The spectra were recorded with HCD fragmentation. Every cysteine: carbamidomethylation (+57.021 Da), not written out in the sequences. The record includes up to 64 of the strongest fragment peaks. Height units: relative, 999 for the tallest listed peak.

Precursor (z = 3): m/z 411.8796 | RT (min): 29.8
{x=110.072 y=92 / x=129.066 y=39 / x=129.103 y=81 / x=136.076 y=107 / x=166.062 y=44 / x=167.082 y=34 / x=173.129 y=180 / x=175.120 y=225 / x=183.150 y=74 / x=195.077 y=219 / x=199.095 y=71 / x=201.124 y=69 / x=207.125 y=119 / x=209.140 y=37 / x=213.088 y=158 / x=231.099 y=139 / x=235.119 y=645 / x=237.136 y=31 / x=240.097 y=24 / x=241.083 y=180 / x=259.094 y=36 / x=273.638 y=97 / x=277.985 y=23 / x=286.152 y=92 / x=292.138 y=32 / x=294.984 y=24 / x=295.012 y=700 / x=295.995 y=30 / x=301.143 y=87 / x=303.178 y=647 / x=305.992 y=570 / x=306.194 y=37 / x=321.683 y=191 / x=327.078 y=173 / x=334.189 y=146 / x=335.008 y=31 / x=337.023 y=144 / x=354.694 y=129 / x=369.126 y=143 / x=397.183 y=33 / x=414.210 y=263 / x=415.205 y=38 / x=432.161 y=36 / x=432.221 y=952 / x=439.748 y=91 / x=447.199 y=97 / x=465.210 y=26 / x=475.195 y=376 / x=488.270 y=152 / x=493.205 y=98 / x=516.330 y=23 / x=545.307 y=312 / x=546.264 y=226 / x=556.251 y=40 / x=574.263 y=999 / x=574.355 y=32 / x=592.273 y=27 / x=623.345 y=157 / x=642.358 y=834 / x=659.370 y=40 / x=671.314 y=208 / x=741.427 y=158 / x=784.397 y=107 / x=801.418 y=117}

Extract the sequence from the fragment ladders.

A neutral mass of 1232.617 Da follows from the precursor at m/z 411.8796 with charge 3+.

y series, C-terminal residue first, counted from water plus a proton (19.018):
y1 175.120: +156.102 = R
y2 303.178: +128.058 = Q
y3 432.221: +129.043 = E
y4 545.307: +113.086 = L/I
y5 642.358: +97.051 = P
y6 741.427: +99.069 = V
What remains between the final y ion and the whole peptide (MH+)? 492.20 = a stretch that the mass alone does not identify

From the N-terminus, the b series, with one proton (1.007) as its origin:
b2 259.094: +258.087 = maybe E + E
b4 493.205: +234.111 = a gap consistent with A + Y, or F + S, or H + P
b5 592.273: +99.068 = V

That gives (258.087 Da)(234.111 Da)VPLEQR; these steps do not settle the rest. Any L could be I.

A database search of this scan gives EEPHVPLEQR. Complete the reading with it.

EE weighs 258.085, for the gap of 258.087.
PH weighs 234.112, for the gap of 234.111.
Whole peptide: calculated 1232.615 Da, measured 1232.617.

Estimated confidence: 99%
Fragment assignments: 110.072 imm(H), 175.120 y1, 207.125 PH-CO internal, 209.140 HV-CO internal, 231.099 a2, 235.119 PH internal, 237.136 HV internal, 241.083 b2-H2O, 259.094 b2, 286.152 y2-NH3, 303.178 y2, 321.683 y5^2+, 334.189 PHV internal, 414.210 y3-H2O, 432.221 y3, 439.748 y7^2+, 465.210 a4, 475.195 b4-H2O, 488.270 y8^2+, 493.205 b4, 545.307 y4, 574.263 b5-H2O, 592.273 b5, 642.358 y5, 671.314 b6-H2O, 741.427 y6, 784.397 b7-H2O